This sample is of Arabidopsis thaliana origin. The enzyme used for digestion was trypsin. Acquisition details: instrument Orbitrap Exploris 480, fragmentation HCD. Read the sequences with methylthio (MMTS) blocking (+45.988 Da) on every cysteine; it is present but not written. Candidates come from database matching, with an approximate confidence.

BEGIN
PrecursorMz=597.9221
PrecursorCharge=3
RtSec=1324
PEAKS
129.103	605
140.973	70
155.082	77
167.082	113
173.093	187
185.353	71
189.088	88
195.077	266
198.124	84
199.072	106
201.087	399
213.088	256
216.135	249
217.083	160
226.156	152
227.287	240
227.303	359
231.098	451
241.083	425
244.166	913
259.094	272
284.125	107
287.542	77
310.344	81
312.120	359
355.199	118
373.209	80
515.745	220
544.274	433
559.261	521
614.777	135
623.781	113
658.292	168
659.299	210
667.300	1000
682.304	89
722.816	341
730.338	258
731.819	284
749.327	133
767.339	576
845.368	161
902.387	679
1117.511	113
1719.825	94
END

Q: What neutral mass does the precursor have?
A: 1790.744 Da. Working: subtract the proton mass 1.00728 from the m/z, then multiply by 3.

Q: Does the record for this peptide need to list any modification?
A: None to report.

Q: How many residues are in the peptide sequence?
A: The peptide is 17 residues long.

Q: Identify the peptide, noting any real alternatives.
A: {"EEAESESKGDADGNEPK": 0.99}

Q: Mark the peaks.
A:
667.300 y13++
244.166 y2+
902.387 y9+
129.103 y1-H2O+
767.339 y15++
559.261 y11++
231.098 a2+
544.274 y5+
241.083 b2-H2O+
201.087 int(EA)
312.120 b3-H2O+
722.816 y14-H2O++
731.819 y14++
259.094 b2+
730.338 y7+
216.135 int(SK)
515.745 y10++
659.299 y6+
173.093 int(EA-CO)
658.292 y13-H2O++
845.368 y8+
217.083 int(ES)
226.156 y2-H2O+
614.777 y12-H2O++
355.199 y3-H2O+
623.781 y12++
1117.511 y11+
199.072 int(ES-H2O)
189.088 int(ES-CO)
198.124 int(SK-H2O)
373.209 y3+

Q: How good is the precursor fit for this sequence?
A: Expected m/z 597.9220; deviation +0.1 ppm.

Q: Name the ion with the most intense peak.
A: The ion observed at m/z 667.300 is y13++. It represents the last 13 residues (SESKGDADGNEPK), charge 2+.

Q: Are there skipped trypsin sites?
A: 1; cleavage was missed after K8.

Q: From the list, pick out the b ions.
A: b2.